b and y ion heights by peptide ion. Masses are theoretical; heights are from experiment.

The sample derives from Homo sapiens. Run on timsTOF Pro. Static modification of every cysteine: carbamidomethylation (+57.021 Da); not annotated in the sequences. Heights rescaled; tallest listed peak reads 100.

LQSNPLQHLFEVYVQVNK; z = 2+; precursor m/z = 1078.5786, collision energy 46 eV
[
261.156: I = 30 <y2+>
360.224: I = 31 <y3+>
488.283: I = 33 <y4+>
540.278: I = 100 <b5+>
587.351: I = 80 <y5+>
653.362: I = 12 <b6+>
750.414: I = 31 <y6+>
781.420: I = 35 <b7+>
849.483: I = 27 <y7+>
978.525: I = 63 <y8+>
1031.563: I = 28 <b9+>
1125.594: I = 27 <y9+>
1178.632: I = 14 <b10+>
1238.678: I = 25 <y10+>
]

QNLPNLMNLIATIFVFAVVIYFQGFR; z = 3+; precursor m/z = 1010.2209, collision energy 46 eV
[
243.109: I = 64 <b2+>
356.193: I = 76 <b3+>
379.209: I = 100 <y3+>
507.267: I = 52 <y4+>
515.279: I = 67 <y8++>
567.289: I = 51 <b5+>
654.336: I = 93 <y5+>
680.373: I = 23 <b6+>
811.413: I = 30 <b7+>
817.399: I = 86 <y6+>
925.456: I = 55 <b8+>
930.483: I = 47 <y7+>
1029.552: I = 61 <y8+>
1038.540: I = 32 <b9+>
1128.620: I = 11 <y9+>
1151.624: I = 49 <b10+>
1199.657: I = 15 <y10+>
1323.709: I = 42 <b12+>
1346.726: I = 14 <y11+>
1393.777: I = 57 <y24++>
]

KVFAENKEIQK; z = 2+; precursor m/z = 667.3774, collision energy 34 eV
[
228.171: I = 84 <b2+>
375.239: I = 58 <b3+>
388.255: I = 65 <y3+>
517.298: I = 44 <y4+>
575.319: I = 97 <b5+>
645.393: I = 94 <y5+>
689.362: I = 23 <b6+>
759.436: I = 100 <y6+>
888.479: I = 53 <y7+>
946.499: I = 90 <b8+>
959.516: I = 32 <y8+>
1106.584: I = 40 <y9+>
1187.642: I = 16 <b10+>
1205.652: I = 66 <y10+>
]

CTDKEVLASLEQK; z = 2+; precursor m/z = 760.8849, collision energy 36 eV
[
262.086: I = 85 <b2+>
275.171: I = 88 <y2+>
377.113: I = 34 <b3+>
404.214: I = 50 <y3+>
505.208: I = 76 <b4+>
517.298: I = 36 <y4+>
604.330: I = 80 <y5+>
634.250: I = 100 <b5+>
675.367: I = 32 <y6+>
733.319: I = 21 <b6+>
788.451: I = 39 <y7+>
846.403: I = 76 <b7+>
887.520: I = 8 <y8+>
917.440: I = 38 <b8+>
1004.472: I = 32 <b9+>
1016.562: I = 29 <y9+>
1144.657: I = 8 <y10+>
1246.598: I = 9 <b11+>
1259.684: I = 20 <y11+>
1360.732: I = 8 <y12+>
1374.657: I = 19 <b12+>
]

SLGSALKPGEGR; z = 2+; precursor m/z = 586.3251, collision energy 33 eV
[
201.123: I = 4 <b2+>
232.140: I = 2 <y2+>
258.145: I = 10 <b3+>
345.177: I = 6 <b4+>
416.214: I = 11 <b5+>
418.204: I = 11 <y4+>
515.257: I = 100 <y5+>
529.298: I = 5 <b6+>
643.352: I = 25 <y6+>
657.393: I = 10 <b7+>
754.446: I = 5 <b8+>
756.436: I = 40 <y7+>
811.467: I = 6 <b9+>
827.473: I = 18 <y8+>
914.505: I = 7 <y9+>
940.510: I = 1 <b10+>
971.527: I = 11 <y10+>
997.531: I = 3 <b11+>
]

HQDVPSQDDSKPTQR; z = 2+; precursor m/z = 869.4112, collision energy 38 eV
[
266.125: I = 62 <b2+>
303.178: I = 52 <y2+>
381.152: I = 100 <b3+>
404.225: I = 28 <y3+>
480.220: I = 52 <b4+>
501.278: I = 30 <y4+>
577.273: I = 21 <b5+>
664.305: I = 6 <b6+>
716.405: I = 35 <y6+>
792.363: I = 65 <b7+>
831.432: I = 7 <y7+>
907.390: I = 25 <b8+>
1022.417: I = 6 <b9+>
1074.517: I = 27 <y9+>
1237.544: I = 17 <b11+>
1258.602: I = 40 <y11+>
1357.671: I = 16 <y12+>
1472.698: I = 7 <y13+>
]

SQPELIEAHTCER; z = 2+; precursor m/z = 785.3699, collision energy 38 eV
[
216.098: I = 73 <b2+>
313.151: I = 49 <b3+>
442.193: I = 60 <b4+>
464.192: I = 23 <y3+>
555.277: I = 72 <b5+>
565.240: I = 30 <y4+>
668.361: I = 39 <b6+>
702.299: I = 100 <y5+>
773.336: I = 72 <y6+>
797.404: I = 9 <b7+>
902.378: I = 51 <y7+>
1005.500: I = 22 <b9+>
1015.463: I = 32 <y8+>
1128.547: I = 50 <y9+>
1354.642: I = 9 <y11+>
1395.621: I = 9 <b12+>
]

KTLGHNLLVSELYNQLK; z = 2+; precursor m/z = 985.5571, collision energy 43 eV
[
260.197: I = 67 <y2+>
343.234: I = 43 <b3+>
388.255: I = 46 <y3+>
502.298: I = 70 <y4+>
537.314: I = 100 <b5+>
651.357: I = 87 <b6+>
665.362: I = 20 <y5+>
764.441: I = 39 <b7+>
778.446: I = 39 <y6+>
877.525: I = 85 <b8+>
976.594: I = 26 <b9+>
994.520: I = 89 <y8+>
1192.668: I = 41 <b11+>
1305.753: I = 78 <b12+>
1319.757: I = 89 <y11+>
1433.800: I = 37 <y12+>
]

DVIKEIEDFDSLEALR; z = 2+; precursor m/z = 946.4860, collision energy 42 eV
[
328.187: I = 35 <b3+>
456.282: I = 68 <b4+>
488.283: I = 84 <y4+>
585.324: I = 84 <b5+>
601.367: I = 70 <y5+>
688.399: I = 74 <y6+>
698.408: I = 41 <b6+>
803.426: I = 34 <y7+>
827.451: I = 38 <b7+>
942.478: I = 62 <b8+>
950.494: I = 34 <y8+>
1065.521: I = 45 <y9+>
1194.564: I = 100 <y10+>
1307.648: I = 34 <y11+>
1436.690: I = 18 <y12+>
1564.785: I = 53 <y13+>
]

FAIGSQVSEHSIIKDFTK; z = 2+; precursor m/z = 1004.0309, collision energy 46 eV
[
248.160: I = 33 <y2+>
332.197: I = 31 <b3+>
389.218: I = 44 <b4+>
395.229: I = 60 <y3+>
476.250: I = 11 <b5+>
510.256: I = 100 <y4+>
604.309: I = 49 <b6+>
638.351: I = 65 <y5+>
703.377: I = 9 <b7+>
751.435: I = 20 <y6+>
790.409: I = 16 <b8+>
951.551: I = 37 <y8+>
1056.511: I = 10 <b10+>
1088.610: I = 44 <y9+>
1217.652: I = 40 <y10+>
1256.627: I = 8 <b12+>
1304.684: I = 25 <y11+>
1369.711: I = 21 <b13+>
1612.833: I = 52 <b15+>
]

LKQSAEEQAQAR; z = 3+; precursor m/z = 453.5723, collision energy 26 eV
[
370.245: I = 71 <b3+>
374.215: I = 83 <y3+>
445.252: I = 43 <y4+>
528.314: I = 83 <b5+>
557.280: I = 30 <b10++>
573.310: I = 100 <y5+>
657.357: I = 75 <b6+>
702.353: I = 39 <y6+>
786.399: I = 30 <b7+>
831.396: I = 54 <y7+>
]

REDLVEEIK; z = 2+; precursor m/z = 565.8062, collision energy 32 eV
[
260.197: I = 44 <y2+>
286.151: I = 19 <b2+>
389.239: I = 16 <y3+>
401.178: I = 48 <b3+>
514.262: I = 22 <b4+>
518.282: I = 19 <y4+>
613.330: I = 42 <b5+>
617.350: I = 16 <y5+>
730.435: I = 9 <y6+>
742.373: I = 76 <b6+>
871.416: I = 100 <b7+>
984.500: I = 9 <b8+>
]

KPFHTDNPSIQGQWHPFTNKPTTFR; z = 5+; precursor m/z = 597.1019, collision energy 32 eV
[
311.171: I = 16 <y5++>
375.219: I = 49 <y6++>
420.704: I = 31 <b7++>
423.235: I = 26 <y3+>
482.764: I = 55 <y8++>
510.282: I = 27 <b4+>
512.746: I = 36 <b9++>
524.283: I = 34 <y4+>
556.298: I = 17 <y9++>
569.288: I = 48 <b10++>
604.825: I = 40 <y10++>
611.330: I = 60 <b5+>
621.336: I = 100 <y5+>
633.317: I = 30 <b11++>
661.828: I = 48 <b12++>
673.354: I = 30 <y11++>
726.357: I = 8 <b6+>
749.430: I = 8 <y6+>
766.394: I = 34 <y12++>
830.423: I = 27 <y13++>
840.400: I = 54 <b7+>
858.934: I = 16 <y14++>
863.473: I = 36 <y7+>
922.963: I = 49 <y15++>
964.521: I = 22 <y8+>
979.505: I = 16 <y16++>
1023.021: I = 45 <y17++>
1024.485: I = 17 <b9+>
1071.548: I = 16 <y18++>
1111.589: I = 7 <y9+>
1137.569: I = 26 <b10+>
1208.642: I = 17 <y10+>
]

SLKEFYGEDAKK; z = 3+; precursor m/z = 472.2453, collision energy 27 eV
[
231.140: I = 16 <y4++>
275.208: I = 27 <y2+>
329.218: I = 17 <b3+>
346.245: I = 45 <y3+>
405.703: I = 12 <y7++>
458.261: I = 53 <b4+>
461.272: I = 34 <y4+>
543.759: I = 12 <y9++>
590.314: I = 32 <y5+>
605.329: I = 45 <b5+>
607.806: I = 29 <y10++>
647.336: I = 100 <y6+>
664.348: I = 2 <y11++>
768.393: I = 8 <b6+>
810.399: I = 21 <y7+>
825.414: I = 7 <b7+>
954.457: I = 4 <b8+>
957.468: I = 10 <y8+>
1069.484: I = 4 <b9+>
1086.510: I = 9 <y9+>
]